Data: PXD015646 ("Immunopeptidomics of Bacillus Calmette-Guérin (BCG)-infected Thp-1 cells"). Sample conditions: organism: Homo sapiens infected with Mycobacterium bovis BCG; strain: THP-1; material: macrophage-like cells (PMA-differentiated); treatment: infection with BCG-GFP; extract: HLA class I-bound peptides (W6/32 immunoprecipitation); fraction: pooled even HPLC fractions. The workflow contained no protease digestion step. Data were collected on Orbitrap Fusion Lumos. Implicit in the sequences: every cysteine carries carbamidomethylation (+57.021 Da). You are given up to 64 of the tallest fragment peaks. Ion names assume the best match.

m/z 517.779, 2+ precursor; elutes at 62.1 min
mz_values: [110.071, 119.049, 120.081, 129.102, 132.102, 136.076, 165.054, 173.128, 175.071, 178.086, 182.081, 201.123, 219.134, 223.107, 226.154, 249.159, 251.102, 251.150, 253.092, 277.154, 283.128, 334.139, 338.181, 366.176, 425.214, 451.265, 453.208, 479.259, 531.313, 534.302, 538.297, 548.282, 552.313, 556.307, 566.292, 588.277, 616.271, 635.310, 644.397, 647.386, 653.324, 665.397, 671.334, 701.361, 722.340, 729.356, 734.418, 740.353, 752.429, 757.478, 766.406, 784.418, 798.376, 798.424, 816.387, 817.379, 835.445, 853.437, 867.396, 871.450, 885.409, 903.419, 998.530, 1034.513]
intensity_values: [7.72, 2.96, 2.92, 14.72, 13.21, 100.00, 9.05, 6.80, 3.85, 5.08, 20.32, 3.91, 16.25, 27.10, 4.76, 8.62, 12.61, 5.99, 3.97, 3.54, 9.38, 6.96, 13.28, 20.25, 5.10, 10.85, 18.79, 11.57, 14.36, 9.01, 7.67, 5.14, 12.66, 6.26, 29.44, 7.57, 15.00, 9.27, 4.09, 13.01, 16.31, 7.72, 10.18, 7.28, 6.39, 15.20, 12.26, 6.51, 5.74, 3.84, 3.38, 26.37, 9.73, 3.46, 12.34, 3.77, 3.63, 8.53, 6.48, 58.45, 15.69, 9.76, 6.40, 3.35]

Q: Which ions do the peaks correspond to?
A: 110.071 = H immonium; 136.076 = Y immonium; 173.128 = a2; 182.081 = y1; 201.123 = b2; 283.128 = y2; 338.181 = b3; 451.265 = b4; 534.302 = b5-H2O; 552.313 = b5; 647.386 = b6-H2O; 665.397 = b6; 734.418 = b7-H2O; 752.429 = b7

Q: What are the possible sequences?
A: {"SLHLTLSTY": "99%"}
Probable co-eluting peptide: YSLDHISSL/2 at m/z 517.76, with 132.102 = y1; 219.134 = y2; 251.102 = b2; 556.307 = y5; 616.271 = b5; 671.334 = y6; 729.356 = b6; 784.418 = y7; 816.387 = b7; 871.450 = y8; 903.419 = b8